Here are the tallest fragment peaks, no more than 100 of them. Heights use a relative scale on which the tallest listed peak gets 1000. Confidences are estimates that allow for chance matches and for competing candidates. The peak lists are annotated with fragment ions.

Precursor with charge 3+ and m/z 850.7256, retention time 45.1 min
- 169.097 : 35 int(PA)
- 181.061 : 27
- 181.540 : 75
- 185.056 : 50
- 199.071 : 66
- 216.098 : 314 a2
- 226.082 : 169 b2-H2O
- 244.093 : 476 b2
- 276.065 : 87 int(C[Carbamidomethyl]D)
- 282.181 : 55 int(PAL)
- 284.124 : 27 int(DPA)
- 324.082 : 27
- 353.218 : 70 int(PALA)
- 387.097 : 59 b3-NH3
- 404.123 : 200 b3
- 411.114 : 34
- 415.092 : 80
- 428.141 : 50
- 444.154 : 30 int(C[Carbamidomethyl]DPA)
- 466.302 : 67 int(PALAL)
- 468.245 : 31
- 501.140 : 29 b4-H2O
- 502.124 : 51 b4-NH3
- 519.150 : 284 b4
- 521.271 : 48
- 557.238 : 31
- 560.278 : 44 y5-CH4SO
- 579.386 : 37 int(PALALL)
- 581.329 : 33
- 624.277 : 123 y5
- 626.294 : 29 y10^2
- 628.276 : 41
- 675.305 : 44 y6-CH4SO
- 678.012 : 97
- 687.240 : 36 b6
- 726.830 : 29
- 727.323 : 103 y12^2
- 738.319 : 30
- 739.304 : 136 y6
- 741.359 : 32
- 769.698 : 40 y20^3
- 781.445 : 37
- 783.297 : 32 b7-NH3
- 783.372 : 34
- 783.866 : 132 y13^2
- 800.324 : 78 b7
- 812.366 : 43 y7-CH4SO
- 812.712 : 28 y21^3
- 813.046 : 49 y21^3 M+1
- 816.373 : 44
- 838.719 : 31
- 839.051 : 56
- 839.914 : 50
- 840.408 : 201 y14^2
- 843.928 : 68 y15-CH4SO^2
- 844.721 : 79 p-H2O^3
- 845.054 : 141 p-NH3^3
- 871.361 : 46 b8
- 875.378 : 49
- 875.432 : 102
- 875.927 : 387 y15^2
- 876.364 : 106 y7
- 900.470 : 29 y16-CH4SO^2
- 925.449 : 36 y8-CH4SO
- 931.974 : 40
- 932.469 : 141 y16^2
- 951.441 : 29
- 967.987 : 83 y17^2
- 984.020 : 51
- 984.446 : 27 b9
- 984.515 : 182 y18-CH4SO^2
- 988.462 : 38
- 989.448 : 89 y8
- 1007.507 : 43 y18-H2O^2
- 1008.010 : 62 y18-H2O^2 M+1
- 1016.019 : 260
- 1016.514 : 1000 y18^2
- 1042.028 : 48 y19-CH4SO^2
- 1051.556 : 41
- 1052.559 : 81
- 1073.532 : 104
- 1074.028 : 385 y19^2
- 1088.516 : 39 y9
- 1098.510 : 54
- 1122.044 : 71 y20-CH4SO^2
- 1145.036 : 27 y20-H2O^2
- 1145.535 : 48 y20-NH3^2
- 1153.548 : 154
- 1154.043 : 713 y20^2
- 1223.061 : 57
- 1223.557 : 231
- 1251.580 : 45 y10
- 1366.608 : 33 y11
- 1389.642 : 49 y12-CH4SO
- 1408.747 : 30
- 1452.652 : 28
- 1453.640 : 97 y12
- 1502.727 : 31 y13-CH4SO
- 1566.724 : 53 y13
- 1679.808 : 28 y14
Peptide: NEC[Carbamidomethyl]DPALALLSDYVLHN[Deamidated]SNTM[Oxidation]R
Est. probability: 98%
PTMs: carbamidomethylation on C3, deamidation on N17 and oxidation on M21
Molecular formula: C106H168N30O39S2
Calculated mass: 2549.1526 Da
Bonds covered: 17 of 21
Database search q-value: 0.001
Source protein: 26S proteasome non-ATPase regulatory subunit 2 (PSMD2, Q13200)
Species: Homo sapiens
Order not shown by the fragments: S18-R22

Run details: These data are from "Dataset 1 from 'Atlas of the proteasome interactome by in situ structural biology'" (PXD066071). The sample was prepared from Homo sapiens. Experimental condition: treatment: in situ SDA crosslinking with UV; fraction: SEC fraction 6. Digestion: trypsin. Recorded on Orbitrap Eclipse.